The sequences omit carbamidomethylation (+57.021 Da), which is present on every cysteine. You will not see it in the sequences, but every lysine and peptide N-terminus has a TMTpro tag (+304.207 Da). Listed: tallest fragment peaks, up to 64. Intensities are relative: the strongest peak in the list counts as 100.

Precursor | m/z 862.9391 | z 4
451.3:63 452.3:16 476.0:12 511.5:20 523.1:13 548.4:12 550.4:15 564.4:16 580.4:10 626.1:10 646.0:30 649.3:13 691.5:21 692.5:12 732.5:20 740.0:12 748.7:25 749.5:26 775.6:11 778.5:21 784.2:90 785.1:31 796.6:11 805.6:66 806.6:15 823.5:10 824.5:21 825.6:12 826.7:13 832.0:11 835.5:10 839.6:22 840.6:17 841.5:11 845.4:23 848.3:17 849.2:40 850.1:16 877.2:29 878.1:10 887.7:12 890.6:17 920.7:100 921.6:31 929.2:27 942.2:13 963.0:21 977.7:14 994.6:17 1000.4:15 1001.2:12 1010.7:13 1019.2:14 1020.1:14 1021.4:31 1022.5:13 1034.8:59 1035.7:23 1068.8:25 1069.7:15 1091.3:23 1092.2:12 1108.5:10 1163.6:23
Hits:
  ACIEN[Deamidated]GASCIDISGEPQFLELM[Oxidation]QLK (80%)
  ACIEN[Deamidated]GASCIDISGEP[Oxidation]QFLELMQLK (15%)
The doubt is over which residue is modified.
Ion assignments for the first candidate: [(451.3, "y1"), (564.4, "y2"), (839.6, "y4"), (784.2, "y10 2+"), (920.7, "y13 2+"), (1034.8, "y15 2+"), (1091.3, "y16 2+"), (649.3, "b3"), (778.5, "b4"), (1021.4, "b7"), (1108.5, "b8"), (805.6, "b12 2+"), (849.2, "b13 2+"), (942.2, "b15 2+"), (452.3, "y1 isotope"), (1022.5, "b7 isotope")]

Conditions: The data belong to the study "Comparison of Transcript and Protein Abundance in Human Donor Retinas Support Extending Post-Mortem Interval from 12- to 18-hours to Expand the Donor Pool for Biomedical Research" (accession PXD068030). This sample is of Homo sapiens origin. The study tested whether extending the post-mortem interval from 12 to 18 hours changes transcript and protein abundance in human donor retinas. Paired eyes from 7 donors were used: the right eye retina was preserved at 12 hours and the left eye at 18 hours. Proteins were measured by TMTpro 16-plex quantitative proteomics, with all samples in one multiplex split into high-pH fractions. Conditions of this sample: material: retina (macular punch inferior to fovea); mixed in multiplex: post-mortem interval 12 h and 18 h, 7 donors; fraction: high pH fraction 26% acetonitrile. The digestion used trypsin. Recorded with CID fragmentation (instrument: Orbitrap Eclipse). Fragment masses are of low resolution, good to about 0.5 m/z.